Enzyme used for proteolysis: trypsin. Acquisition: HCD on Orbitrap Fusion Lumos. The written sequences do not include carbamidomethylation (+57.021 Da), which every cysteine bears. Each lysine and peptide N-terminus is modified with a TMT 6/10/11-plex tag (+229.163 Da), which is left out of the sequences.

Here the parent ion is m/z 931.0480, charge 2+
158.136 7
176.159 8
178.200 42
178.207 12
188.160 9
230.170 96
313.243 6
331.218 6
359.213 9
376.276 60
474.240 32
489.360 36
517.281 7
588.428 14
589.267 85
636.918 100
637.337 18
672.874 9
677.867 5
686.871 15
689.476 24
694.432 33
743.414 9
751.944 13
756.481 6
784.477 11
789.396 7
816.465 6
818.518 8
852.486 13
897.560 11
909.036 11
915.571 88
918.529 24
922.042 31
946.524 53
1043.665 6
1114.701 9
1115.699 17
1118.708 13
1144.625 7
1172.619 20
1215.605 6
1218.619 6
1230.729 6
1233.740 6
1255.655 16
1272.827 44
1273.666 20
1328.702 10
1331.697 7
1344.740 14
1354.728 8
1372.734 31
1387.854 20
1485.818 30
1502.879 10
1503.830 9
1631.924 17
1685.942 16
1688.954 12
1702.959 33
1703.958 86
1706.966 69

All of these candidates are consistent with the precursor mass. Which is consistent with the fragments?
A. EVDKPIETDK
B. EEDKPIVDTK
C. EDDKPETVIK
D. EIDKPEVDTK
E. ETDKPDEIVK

Best fit: C
Looking at matched b and y ions, we get 6 for A, 6 for B, 23 for C, 6 for D and 10 for E.

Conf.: 99%
Ions assigned: y(7)^2 at 636.918 | tag ion at 230.170 | y(6) at 915.571 | b(3) at 589.267 | y(1) at 376.276 | b(4) at 946.524 | y(7) at 1272.827 | y(2) at 489.360 | y(8)^2 at 694.432 | b(2) at 474.240 | precursor-18^2 at 922.042 | b(8) at 1372.734 | b(9) at 1485.818 | y(4) at 689.476 | a(4) at 918.529 | b(7) at 1273.666 | y(8) at 1387.854 | b(6) at 1172.619 | b(7)^2 at 637.337 | b(7)-18 at 1255.655 | b(8)^2 at 686.871 | a(8) at 1344.740 | y(3) at 588.428 | y(9)^2 at 751.944 | y(6)-18 at 897.560 | y(9) at 1502.879 | b(1) at 359.213 | b(9)^2 at 743.414 | b(8)-18 at 1354.728 | y(5) at 818.518 | a(6) at 1144.625 | a(1) at 331.218 | b(8)-18^2 at 677.867